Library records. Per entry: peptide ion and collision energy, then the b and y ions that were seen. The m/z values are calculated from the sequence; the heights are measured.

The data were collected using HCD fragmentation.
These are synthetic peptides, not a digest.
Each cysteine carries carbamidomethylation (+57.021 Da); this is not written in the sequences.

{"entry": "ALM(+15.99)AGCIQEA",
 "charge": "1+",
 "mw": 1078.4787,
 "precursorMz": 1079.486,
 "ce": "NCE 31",
 "peaks": [[332.1638,999,"b3"],[620.2531,919,"b6"],[460.2224,739,"b5"],[403.2010,340,"b4"],[733.3372,290,"b7"],[347.1561,260,"y3"],[185.1284,140,"b2"],[677.2923,120,"y6"],[861.3958,110,"b8"],[748.3294,70,"y7"],[895.3648,60,"y8"]]}

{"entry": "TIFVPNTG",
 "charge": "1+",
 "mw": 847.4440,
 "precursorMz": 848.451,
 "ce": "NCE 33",
 "peaks": [[388.1827,999,"y4"],[362.2074,679,"b3"],[215.1390,609,"b2"],[291.1299,90,"y3"],[487.2511,80,"y5"],[461.2758,40,"b4"],[177.0870,10,"y2"]]}

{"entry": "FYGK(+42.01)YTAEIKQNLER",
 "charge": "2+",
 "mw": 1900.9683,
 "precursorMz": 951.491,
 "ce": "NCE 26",
 "peaks": [[796.4255,999,"y13(2+)"],[1201.6536,759,"y10"],[1364.7168,759,"y11"],[787.4421,410,"y6"],[1100.6058,400,"y9"],[877.9572,330,"y14(2+)"],[900.5261,330,"y7"],[1029.5687,300,"y8"],[538.2660,290,"b4"],[659.3471,290,"y5"],[767.9149,240,"y12(2+)"],[311.1390,170,"b2"],[1591.8439,160,"y13"],[531.2885,140,"y4"],[682.8621,120,"y11(2+)"],[175.1190,110,"y1"],[701.3293,90,"b5"],[1002.4567,90,"b8"],[1115.5408,80,"b9"],[1371.6943,60,"b11"],[304.1616,50,"y2"],[802.3770,50,"b6"],[1727.8639,50,"b14"],[417.2456,40,"y3"],[601.3304,40,"y10(2+)"],[873.4141,40,"b7"],[368.1605,20,"b3"],[1534.8224,20,"y12"]]}

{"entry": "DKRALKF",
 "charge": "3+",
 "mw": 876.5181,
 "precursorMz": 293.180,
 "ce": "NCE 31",
 "peaks": [[166.0863,999,"y1"],[584.3515,290,"b5"],[317.7054,240,"y5(2+)"],[294.1812,220,"y2"],[471.2674,210,"b4"],[400.2303,190,"b3"],[356.7269,170,"b6(2+)"],[292.6794,120,"b5(2+)"],[381.7529,100,"y6(2+)"],[407.2653,60,"y3"],[236.1373,50,"b4(2+)"],[200.6188,40,"b3(2+)"],[478.3024,40,"y4"],[244.1292,30,"b2"]]}

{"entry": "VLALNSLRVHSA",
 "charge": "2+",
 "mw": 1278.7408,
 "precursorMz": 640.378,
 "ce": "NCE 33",
 "peaks": [[883.4744,999,"y8"],[284.1969,889,"b3"],[996.5585,599,"y9"],[769.4315,350,"y7"],[966.6095,220,"b9"],[498.7829,210,"y9(2+)"],[314.1459,200,"y3"],[682.3995,150,"y6"],[177.0870,110,"y2"],[569.3154,100,"y5"],[595.8538,100,"b11(2+)"],[552.3378,90,"b10(2+)"],[442.2408,80,"y8(2+)"],[867.5411,80,"b8"],[213.1598,50,"b2"],[413.2143,40,"y4"],[1103.6683,30,"b10"],[434.2742,20,"b8(2+)"]]}

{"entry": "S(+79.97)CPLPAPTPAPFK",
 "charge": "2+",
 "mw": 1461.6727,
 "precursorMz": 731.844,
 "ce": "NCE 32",
 "peaks": [[925.5142,999,"y9"],[757.4243,300,"y7"],[559.3239,240,"y5"],[1135.6510,200,"y11"],[1038.5983,180,"y10"],[391.2340,170,"y3"],[463.2607,130,"y9(2+)"],[379.2158,70,"y7(2+)"],[828.4614,70,"y8"],[328.0363,60,"b2"],[147.1128,50,"y1"],[425.0891,50,"b3"],[294.1812,20,"y2"],[519.8027,20,"y10(2+)"],[568.3292,20,"y11(2+)"],[660.3715,20,"y6"]]}

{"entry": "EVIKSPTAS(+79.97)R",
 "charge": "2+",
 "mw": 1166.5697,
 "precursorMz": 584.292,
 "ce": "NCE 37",
 "peaks": [[229.1183,999,"b2"],[175.1190,250,"y1"],[557.3293,130,"b5"],[342.2024,70,"b3"],[826.3818,30,"y7"],[514.2021,20,"y4"]]}

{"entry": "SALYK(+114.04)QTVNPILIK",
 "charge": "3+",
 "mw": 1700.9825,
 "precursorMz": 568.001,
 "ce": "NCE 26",
 "peaks": [[697.4607,999,"y6"],[715.9219,999,"y11(2+)"],[772.4639,789,"y12(2+)"],[634.3903,539,"y10(2+)"],[583.4178,480,"y5"],[159.0764,460,"b2"],[272.1605,310,"b3"],[897.5768,260,"y8"],[796.5291,210,"y7"],[1025.6354,210,"y9"],[373.2809,120,"y3"],[906.4680,120,"b7"],[260.1969,90,"y2"],[147.1128,80,"y1"],[677.3617,70,"b5"],[292.2125,60,"y5(2+)"],[349.2340,60,"y6(2+)"],[453.7376,60,"b7(2+)"],[435.2238,50,"b4"],[805.4203,50,"b6"],[807.9825,50,"y13(2+)"],[1005.5364,30,"b8"],[398.7682,20,"y7(2+)"],[403.2138,20,"b6(2+)"],[486.3650,20,"y4"],[513.3213,20,"y9(2+)"],[721.9037,20,"b12(2+)"],[1119.5793,20,"b9"],[1267.7732,20,"y10"],[339.1845,10,"b5(2+)"],[503.2718,10,"b8(2+)"],[560.2933,10,"b9(2+)"]]}